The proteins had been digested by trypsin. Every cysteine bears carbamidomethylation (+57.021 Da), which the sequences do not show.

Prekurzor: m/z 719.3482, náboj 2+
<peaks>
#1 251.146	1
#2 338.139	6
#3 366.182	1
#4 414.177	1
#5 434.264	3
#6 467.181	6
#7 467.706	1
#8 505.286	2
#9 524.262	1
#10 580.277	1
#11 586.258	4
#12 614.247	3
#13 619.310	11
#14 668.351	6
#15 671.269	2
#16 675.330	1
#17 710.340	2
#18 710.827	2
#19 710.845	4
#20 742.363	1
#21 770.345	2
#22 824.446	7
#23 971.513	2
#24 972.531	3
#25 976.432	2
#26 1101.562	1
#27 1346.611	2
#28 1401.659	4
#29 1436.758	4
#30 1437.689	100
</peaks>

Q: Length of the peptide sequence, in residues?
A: 13 residues in total.

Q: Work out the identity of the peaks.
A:
1437.689	precursor
619.310	y11++
824.446	y8
338.139	b3
668.351	y6
467.181	b4
586.258	a5
710.845	precursor-NH3++
434.264	y4
614.247	b5
710.340	precursor-H2O++
671.269	b6
971.513	y9
505.286	y5
770.345	b7
675.330	y12-NH3++

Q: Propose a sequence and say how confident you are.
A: AEHEFGVYASTVK
Confidence: 99%
Runners-up: none